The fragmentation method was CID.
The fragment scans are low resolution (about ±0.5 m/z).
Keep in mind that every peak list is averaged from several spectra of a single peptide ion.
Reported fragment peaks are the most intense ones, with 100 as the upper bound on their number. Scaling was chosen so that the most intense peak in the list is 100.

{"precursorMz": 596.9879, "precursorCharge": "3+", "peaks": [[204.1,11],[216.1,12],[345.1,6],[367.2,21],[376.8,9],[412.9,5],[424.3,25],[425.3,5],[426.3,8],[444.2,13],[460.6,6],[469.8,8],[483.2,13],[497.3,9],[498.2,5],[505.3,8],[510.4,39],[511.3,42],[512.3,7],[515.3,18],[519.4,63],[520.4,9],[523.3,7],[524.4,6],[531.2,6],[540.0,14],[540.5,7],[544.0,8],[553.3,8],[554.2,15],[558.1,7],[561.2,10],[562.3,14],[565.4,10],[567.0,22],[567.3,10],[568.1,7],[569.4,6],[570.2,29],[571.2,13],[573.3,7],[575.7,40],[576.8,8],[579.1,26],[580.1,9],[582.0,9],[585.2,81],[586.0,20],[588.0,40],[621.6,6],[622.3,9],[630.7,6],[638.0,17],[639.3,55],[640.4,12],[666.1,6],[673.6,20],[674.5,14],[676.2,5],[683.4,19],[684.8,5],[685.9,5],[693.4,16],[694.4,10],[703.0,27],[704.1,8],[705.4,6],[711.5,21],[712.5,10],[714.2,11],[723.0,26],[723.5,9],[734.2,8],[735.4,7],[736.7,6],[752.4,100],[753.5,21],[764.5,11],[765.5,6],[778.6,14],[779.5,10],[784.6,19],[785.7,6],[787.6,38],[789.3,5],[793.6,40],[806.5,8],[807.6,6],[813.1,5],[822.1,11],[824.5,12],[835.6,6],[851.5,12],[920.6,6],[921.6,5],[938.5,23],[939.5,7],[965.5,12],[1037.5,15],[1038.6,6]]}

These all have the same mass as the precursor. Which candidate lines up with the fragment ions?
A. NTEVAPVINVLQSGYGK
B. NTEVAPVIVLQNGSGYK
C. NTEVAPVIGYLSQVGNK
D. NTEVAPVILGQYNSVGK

A, sequence NTEVAPVINVLQSGYGK.

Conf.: very strong, 99%
Ion assignments: [(204.1, "y2+"), (216.1, "b2+"), (345.1, "b3+"), (367.2, "y3+"), (376.8, "y7++"), (412.9, "b8++"), (424.3, "y4+"), (425.3, "y4+ M+1"), (426.3, "y8++ or b4-H2O+"), (444.2, "b4+"), (469.8, "b9++"), (483.2, "y9++"), (497.3, "b5-H2O+"), (510.4, "b10-H2O++"), (511.3, "y5+"), (512.3, "y5+ M+1"), (515.3, "b5+"), (519.4, "b10++"), (540.0, "y10++"), (567.0, "b11-H2O++"), (575.7, "b11++"), (622.3, "y6-NH3+"), (638.0, "y12++"), (639.3, "y6+"), (640.4, "y6+ M+1"), (673.6, "y13++"), (683.4, "b13++ or a7+"), (693.4, "b7-H2O+"), (723.0, "y14++"), (752.4, "y7+"), (753.5, "y7+ M+1"), (784.6, "b15-H2O++"), (787.6, "y15++"), (793.6, "b15++"), (806.5, "b8-H2O+"), (822.1, "b16++"), (824.5, "b8+"), (851.5, "y8+"), (938.5, "b9+"), (939.5, "b9+ M+1"), (965.5, "y9+"), (1037.5, "b10+"), (1038.6, "b10+ M+1")]